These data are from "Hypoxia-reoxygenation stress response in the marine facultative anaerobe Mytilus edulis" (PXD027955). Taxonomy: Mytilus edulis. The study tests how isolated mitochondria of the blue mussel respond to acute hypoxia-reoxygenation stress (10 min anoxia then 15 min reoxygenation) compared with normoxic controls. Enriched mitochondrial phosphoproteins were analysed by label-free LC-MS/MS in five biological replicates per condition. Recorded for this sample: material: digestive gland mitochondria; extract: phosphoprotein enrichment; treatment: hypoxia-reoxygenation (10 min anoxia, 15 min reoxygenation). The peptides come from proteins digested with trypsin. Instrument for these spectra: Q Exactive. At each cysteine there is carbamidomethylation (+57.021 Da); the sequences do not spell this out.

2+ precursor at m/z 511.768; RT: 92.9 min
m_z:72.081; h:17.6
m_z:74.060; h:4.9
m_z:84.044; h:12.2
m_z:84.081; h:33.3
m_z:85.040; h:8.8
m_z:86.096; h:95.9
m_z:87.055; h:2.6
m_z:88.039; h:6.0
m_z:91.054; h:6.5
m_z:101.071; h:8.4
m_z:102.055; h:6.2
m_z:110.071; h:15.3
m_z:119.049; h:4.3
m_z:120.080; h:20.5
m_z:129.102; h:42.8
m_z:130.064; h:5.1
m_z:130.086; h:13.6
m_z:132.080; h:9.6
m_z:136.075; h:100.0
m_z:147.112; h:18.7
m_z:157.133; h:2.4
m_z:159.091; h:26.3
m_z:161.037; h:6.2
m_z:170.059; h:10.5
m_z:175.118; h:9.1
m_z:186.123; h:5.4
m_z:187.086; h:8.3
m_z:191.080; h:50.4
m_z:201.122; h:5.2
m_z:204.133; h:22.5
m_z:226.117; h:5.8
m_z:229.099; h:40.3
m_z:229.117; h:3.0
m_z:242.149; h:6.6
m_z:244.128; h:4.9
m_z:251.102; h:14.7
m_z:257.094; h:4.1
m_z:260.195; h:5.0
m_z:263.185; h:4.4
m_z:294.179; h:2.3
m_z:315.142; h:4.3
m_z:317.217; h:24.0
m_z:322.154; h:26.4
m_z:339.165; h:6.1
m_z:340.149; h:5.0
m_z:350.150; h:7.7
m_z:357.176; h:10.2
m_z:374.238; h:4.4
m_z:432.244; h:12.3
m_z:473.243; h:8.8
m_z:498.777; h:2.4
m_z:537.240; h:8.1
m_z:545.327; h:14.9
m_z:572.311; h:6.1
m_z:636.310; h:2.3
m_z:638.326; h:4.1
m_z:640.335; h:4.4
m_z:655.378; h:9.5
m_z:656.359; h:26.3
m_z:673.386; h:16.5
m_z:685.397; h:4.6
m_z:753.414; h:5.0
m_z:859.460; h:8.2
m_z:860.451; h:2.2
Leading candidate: YWQLDLGK
ID confidence: high, 99%
PTMs: none
Chemical formula: C49H71N11O13
Calculated monoisotopic mass: 1021.5233 Da
Intensity explained: 63%
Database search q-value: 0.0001
Taxon: Mytilus edulis
Annotation: 84.044 [Q-NH3 immonium]; 84.081 [K-NH3 immonium]; 86.096 [L/I immonium]; 88.039 [D immonium]; 101.071 [Q immonium]; 129.102 [y1-H2O]; 130.086 [y1-NH3]; 136.075 [Y immonium]; 147.112 [y1]; 159.091 [W immonium]; 186.123 [y2-H2O]; 201.122 [int(LD-CO)]; 204.133 [y2]; 229.117 [int(LD)]; 242.149 [int(QL)]; 315.142 [int(WQ)]; 317.217 [y3]; 322.154 [a2]; 350.150 [b2]; 357.176 [int(QLD)]; 432.244 [y4]; 545.327 [y5]; 655.378 [y6-H2O]; 656.359 [y6-NH3]; 673.386 [y6]; 859.460 [y7]